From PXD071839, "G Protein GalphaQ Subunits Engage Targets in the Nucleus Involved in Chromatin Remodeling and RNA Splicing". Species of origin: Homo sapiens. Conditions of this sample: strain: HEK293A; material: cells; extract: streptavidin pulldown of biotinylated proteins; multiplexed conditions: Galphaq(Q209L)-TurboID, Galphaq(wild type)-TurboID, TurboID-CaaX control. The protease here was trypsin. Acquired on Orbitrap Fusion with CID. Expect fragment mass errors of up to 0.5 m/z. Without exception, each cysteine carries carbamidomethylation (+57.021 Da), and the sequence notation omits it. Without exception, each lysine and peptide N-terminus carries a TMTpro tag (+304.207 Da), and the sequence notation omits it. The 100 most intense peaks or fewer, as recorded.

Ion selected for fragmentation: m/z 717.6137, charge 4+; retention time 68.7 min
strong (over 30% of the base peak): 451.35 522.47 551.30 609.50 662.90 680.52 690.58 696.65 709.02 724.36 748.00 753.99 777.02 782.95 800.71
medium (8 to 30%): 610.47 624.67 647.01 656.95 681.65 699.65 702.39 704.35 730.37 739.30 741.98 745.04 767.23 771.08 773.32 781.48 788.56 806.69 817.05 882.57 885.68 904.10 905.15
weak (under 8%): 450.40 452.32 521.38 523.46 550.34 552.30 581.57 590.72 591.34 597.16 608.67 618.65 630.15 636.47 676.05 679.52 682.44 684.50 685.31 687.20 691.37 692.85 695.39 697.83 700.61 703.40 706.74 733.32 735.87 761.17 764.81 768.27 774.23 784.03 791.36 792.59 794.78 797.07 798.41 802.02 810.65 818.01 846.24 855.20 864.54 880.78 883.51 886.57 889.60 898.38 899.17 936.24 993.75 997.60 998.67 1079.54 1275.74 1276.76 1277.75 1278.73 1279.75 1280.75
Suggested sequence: MDPASSGEGRPVSGHTDTTASAK
Match probability: 0.99
Other possibilities: none
Calculated mass: 2866.4376 Da | Error: -4.2 ppm | Matched intensity: 48% | Backbone bonds with an ion: 13 of 22 | Protein match: G protein-regulated inducer of neurite outgrowth 1 (GPRIN1, Q7Z2K8) | Taxon: Homo sapiens
Identified fragments: 451.35 (y1); 452.32 (y1 iso1); 522.47 (y2); 551.30 (b2); 552.30 (b2 iso1); 609.50 (y3); 610.47 (y3 iso1); 624.67 (b16³⁺); 647.01 (b10²⁺ or y10²⁺); 662.90 (b17³⁺); 680.52 (y4); 681.65 (y4 iso1); 690.58 (y11²⁺); 695.39 (b11²⁺); 696.65 (b18³⁺); 730.37 (b19³⁺); 745.04 (b12²⁺); 753.99 (b20³⁺); 773.32 (y21³⁺); 781.48 (y5); 782.95 (b21³⁺); 788.56 (y13²⁺ or b13²⁺); 817.05 (b14²⁺); 882.57 (y6); 883.51 (y6 iso1); 885.68 (b15²⁺); 997.60 (y7); 998.67 (y7 iso1); 1079.54 (b8)